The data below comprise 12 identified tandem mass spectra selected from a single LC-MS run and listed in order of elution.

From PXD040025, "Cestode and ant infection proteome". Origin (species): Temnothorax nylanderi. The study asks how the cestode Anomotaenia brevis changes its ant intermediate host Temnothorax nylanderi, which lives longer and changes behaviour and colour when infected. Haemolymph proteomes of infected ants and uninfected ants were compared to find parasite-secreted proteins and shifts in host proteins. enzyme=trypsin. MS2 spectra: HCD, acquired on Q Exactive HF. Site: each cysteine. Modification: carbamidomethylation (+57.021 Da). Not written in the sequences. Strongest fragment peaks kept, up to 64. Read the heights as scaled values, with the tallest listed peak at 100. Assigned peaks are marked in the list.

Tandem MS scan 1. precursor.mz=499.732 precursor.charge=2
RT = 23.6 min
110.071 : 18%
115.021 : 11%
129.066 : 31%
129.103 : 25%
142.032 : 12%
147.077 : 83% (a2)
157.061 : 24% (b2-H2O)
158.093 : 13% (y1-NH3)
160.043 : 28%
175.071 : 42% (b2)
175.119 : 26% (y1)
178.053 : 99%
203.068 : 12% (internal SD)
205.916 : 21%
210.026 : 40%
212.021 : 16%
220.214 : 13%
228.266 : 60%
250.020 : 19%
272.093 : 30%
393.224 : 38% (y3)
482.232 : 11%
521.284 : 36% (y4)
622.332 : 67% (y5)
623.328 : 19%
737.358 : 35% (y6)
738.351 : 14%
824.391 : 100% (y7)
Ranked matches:
1. SSSDTQAFR	99%
Theoretical neutral mass: 997.4465 Da; Stretches of unproven order: A7-F8

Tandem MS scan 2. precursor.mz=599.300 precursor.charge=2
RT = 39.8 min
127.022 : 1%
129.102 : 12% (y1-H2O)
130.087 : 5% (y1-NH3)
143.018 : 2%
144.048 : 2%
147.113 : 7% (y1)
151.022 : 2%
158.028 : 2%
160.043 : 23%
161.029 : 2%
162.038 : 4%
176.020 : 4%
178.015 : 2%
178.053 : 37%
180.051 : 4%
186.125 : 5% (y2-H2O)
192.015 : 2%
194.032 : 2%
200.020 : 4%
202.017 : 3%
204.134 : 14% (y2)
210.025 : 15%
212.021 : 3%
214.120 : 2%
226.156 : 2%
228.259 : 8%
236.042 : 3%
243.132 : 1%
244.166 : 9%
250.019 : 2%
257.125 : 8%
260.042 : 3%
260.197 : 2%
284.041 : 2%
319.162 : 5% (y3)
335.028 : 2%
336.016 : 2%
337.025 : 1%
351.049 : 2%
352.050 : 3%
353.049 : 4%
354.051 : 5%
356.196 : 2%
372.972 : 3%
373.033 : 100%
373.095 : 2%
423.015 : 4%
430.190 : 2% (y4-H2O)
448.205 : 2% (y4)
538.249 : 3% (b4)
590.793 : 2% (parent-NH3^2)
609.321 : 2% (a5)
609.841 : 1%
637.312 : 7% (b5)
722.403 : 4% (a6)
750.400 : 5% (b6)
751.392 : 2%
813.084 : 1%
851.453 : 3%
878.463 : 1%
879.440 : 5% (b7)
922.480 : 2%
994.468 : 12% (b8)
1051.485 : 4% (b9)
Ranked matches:
1. RYSMVIEDGK	99%
Theoretical neutral mass: 1196.5860 Da; Stretches of unproven order: R1-M4

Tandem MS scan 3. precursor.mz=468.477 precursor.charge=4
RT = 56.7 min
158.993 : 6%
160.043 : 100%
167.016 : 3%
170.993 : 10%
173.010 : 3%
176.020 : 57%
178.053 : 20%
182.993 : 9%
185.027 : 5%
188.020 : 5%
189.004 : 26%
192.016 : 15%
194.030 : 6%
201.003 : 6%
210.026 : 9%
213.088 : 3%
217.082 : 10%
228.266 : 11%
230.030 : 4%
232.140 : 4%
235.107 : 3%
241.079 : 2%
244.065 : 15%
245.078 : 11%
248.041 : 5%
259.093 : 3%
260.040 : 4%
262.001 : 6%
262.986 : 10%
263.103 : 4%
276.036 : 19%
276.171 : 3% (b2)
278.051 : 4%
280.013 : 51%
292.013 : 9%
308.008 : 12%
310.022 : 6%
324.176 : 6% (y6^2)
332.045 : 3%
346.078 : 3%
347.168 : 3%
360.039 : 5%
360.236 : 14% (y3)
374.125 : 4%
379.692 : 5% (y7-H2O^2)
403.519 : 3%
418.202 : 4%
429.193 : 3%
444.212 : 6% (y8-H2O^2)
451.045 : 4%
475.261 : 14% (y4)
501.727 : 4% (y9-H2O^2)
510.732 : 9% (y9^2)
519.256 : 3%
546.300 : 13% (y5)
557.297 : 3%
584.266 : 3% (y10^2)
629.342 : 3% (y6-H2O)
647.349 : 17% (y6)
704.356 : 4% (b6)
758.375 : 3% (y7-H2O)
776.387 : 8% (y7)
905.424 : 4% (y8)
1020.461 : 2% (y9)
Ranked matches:
1. FKLGEEFDEETADGRK	99%
Theoretical neutral mass: 1869.8745 Da; Stretches of unproven order: F1-K2, L3-E6, G14-K16

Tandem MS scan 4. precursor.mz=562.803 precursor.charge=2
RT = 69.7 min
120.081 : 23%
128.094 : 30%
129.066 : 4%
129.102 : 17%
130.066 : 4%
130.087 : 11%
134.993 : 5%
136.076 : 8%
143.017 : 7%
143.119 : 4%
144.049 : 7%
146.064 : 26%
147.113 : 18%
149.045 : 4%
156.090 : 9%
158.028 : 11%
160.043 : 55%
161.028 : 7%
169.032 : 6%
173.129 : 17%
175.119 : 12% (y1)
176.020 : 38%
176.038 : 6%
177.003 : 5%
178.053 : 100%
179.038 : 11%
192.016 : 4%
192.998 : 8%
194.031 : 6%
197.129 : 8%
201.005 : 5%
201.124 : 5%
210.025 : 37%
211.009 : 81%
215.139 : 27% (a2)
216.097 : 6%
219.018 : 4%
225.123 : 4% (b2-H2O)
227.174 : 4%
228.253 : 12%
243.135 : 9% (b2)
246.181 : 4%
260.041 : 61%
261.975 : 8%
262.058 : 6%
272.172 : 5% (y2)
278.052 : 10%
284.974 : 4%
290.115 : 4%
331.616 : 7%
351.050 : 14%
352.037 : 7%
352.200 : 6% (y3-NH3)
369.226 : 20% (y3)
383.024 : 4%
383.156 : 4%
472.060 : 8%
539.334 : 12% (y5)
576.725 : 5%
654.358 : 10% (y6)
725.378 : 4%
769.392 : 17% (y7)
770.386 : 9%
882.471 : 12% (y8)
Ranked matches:
1. ELLDDGLPPR	90%
Theoretical neutral mass: 1123.5873 Da; Stretches of unproven order: E1-L2, G6-L7

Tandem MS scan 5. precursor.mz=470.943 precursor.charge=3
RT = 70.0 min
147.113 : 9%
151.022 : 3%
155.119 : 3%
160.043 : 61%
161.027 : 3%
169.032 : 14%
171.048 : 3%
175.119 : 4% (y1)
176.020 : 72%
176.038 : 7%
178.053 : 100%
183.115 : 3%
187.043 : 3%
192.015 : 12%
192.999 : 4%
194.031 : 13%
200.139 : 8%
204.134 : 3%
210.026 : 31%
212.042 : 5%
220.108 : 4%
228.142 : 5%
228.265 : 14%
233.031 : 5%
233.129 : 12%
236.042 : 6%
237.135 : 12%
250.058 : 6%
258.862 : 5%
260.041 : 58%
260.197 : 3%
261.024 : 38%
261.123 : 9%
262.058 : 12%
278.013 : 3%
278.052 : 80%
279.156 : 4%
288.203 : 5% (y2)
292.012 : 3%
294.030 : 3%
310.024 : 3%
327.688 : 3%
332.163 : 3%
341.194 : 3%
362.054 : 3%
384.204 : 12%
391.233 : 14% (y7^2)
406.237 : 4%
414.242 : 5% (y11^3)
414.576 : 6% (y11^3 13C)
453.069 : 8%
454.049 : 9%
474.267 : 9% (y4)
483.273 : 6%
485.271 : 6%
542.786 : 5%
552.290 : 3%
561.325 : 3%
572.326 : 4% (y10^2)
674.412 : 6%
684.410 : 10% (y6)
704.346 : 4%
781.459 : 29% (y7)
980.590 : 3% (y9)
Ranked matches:
1. GIPYAKPPIGELR	90%
Theoretical neutral mass: 1409.8031 Da; Stretches of unproven order: G1-I2, A5-K6, P8-I9, G10-E11
Another precursor seems to contribute: VHFVSNIDGTHIAETLK [z=4] - y1 147.113, b2 237.135, y2 260.197, b3 384.204, b4 483.273, y5 561.325, y6 674.412

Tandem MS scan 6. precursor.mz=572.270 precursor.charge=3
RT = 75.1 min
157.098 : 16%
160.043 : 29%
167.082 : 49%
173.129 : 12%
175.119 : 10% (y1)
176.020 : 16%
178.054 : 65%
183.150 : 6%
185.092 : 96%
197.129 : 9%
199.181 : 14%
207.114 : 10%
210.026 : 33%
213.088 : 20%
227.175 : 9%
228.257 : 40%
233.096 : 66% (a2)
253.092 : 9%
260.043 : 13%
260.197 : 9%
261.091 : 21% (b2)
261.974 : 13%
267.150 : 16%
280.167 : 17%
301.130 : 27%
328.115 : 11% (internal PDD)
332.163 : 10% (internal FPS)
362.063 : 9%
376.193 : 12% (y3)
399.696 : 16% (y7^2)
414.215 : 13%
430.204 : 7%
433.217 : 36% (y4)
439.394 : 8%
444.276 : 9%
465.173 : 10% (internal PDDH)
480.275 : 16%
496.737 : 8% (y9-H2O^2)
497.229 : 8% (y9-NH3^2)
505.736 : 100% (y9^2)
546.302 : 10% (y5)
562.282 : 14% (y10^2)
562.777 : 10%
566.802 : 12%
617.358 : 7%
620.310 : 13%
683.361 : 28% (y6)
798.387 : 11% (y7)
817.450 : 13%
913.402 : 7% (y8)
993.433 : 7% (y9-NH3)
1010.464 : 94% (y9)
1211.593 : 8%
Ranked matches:
1. EMFPSIPDDHIGNSR	99%
Theoretical neutral mass: 1713.7781 Da; Stretches of unproven order: E1-M2, F3-S5, N13-S14

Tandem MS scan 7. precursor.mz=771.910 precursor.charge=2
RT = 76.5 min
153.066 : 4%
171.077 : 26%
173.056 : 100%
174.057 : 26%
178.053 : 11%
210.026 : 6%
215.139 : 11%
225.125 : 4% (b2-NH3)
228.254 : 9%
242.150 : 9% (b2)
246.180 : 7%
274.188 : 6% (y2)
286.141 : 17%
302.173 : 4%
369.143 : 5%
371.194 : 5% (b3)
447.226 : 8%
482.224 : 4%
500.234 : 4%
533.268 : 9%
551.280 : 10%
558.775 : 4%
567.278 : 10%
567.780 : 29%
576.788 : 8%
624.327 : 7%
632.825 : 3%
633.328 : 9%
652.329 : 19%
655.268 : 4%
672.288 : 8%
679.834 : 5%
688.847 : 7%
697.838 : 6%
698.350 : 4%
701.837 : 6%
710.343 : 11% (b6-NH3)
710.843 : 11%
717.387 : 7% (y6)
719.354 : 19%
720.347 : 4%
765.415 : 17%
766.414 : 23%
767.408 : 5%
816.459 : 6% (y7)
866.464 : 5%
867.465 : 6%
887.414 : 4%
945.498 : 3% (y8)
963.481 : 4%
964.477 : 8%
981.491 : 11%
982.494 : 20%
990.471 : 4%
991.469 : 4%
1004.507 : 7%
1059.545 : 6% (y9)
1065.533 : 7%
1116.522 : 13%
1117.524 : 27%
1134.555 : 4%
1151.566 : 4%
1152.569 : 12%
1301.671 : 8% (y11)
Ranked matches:
1. LQELNEVITNDVR	90%
Theoretical neutral mass: 1541.8049 Da; Stretches of unproven order: L1-Q2, I8-D11, V12-R13

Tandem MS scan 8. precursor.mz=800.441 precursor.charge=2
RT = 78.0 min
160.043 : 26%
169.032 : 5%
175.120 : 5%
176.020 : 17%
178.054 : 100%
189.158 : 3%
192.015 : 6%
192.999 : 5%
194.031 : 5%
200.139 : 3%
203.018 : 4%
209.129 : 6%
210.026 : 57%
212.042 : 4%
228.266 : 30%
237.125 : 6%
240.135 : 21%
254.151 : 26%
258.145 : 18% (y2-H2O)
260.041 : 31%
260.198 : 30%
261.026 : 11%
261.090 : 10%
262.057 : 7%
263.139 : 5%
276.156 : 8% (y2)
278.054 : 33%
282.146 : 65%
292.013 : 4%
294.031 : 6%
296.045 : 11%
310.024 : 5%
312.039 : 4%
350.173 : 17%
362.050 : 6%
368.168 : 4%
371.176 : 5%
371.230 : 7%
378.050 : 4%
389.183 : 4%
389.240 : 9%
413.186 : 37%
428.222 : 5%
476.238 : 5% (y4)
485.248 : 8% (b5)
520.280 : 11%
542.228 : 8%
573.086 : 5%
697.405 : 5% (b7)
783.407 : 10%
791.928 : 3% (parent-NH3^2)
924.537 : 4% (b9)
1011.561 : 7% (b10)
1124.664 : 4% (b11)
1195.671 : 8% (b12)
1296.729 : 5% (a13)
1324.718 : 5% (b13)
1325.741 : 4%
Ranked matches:
1. GRGVDIVLNSLAEEK	90%
Theoretical neutral mass: 1598.8628 Da; Stretches of unproven order: G1-D5, I6-V7, L8-N9, E14-K15

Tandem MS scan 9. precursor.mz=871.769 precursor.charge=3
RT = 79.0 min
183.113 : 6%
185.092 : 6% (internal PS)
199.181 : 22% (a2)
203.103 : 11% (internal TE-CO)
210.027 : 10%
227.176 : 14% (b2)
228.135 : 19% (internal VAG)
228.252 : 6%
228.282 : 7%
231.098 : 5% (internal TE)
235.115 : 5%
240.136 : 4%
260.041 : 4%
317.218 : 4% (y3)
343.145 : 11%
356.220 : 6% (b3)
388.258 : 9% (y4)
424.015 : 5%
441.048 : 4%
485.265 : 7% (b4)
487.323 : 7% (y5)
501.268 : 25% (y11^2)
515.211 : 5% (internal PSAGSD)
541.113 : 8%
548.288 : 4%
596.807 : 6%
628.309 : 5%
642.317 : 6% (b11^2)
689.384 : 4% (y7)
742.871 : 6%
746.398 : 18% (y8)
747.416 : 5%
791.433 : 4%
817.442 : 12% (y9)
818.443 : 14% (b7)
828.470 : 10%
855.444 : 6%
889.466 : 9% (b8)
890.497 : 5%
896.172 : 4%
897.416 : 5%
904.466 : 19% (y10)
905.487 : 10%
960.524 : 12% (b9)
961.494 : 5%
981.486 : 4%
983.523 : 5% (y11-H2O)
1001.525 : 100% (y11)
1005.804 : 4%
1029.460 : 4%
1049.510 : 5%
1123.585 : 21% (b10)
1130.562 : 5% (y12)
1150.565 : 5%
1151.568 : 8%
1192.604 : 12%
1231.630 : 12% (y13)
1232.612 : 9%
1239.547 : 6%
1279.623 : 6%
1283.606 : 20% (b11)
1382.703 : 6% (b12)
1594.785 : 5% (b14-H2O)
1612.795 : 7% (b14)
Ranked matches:
1. LLEEPHVAAYCVTEPSAGSDVAGIK	99%
Theoretical neutral mass: 2612.2792 Da; Stretches of unproven order: P5-V7, S19-D20, G23-K25

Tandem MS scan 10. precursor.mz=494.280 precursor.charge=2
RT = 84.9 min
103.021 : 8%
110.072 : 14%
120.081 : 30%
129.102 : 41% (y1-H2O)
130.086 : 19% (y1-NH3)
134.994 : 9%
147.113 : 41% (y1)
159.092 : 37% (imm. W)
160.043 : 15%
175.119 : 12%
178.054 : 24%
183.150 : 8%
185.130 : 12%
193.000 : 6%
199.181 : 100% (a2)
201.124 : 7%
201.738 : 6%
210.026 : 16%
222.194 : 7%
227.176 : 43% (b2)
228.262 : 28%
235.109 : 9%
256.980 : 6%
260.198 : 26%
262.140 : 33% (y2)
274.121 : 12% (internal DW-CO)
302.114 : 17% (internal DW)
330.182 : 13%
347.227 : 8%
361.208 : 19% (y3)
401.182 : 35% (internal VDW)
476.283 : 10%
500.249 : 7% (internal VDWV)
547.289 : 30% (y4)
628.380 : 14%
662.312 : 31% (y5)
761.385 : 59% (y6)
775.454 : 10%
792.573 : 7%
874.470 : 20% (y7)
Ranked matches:
1. LLVDWVDK	99%
Theoretical neutral mass: 986.5437 Da; Stretches of unproven order: none

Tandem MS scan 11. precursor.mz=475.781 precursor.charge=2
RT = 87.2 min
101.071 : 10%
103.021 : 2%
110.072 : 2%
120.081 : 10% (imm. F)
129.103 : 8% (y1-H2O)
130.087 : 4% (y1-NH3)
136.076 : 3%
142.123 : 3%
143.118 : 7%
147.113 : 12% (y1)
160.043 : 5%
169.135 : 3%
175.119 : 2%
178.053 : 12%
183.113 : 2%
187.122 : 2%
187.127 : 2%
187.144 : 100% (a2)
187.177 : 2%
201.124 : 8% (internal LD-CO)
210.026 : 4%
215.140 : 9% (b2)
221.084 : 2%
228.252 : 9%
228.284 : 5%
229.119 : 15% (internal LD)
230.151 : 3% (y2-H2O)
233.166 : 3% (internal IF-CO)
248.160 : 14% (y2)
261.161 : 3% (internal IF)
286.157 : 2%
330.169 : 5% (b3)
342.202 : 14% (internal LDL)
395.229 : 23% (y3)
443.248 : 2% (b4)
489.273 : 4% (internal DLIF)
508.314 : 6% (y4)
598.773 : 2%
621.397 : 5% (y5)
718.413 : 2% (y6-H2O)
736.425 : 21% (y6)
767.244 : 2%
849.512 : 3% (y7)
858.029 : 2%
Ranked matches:
1. TLDLIFTK	99%
Theoretical neutral mass: 949.5484 Da; Stretches of unproven order: none

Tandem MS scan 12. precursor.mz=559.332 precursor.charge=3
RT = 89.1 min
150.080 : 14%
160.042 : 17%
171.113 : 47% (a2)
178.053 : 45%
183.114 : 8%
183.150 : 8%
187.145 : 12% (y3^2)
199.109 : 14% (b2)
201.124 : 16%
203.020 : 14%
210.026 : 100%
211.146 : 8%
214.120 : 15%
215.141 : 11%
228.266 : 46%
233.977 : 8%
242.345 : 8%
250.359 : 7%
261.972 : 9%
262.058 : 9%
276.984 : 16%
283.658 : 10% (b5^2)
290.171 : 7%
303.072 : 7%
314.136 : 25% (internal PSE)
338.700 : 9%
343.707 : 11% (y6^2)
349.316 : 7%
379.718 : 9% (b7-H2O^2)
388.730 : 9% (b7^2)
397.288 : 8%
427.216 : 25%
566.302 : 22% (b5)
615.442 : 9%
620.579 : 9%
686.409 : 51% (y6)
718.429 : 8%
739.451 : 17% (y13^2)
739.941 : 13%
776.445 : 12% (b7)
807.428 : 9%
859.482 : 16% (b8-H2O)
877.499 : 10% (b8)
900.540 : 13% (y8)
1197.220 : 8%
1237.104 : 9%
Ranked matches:
1. TPPRNPLTIPSELLK	90%
Theoretical neutral mass: 1674.9669 Da; Stretches of unproven order: T1-P2, P3-N5, P6-L7, P10-E12, L13-K15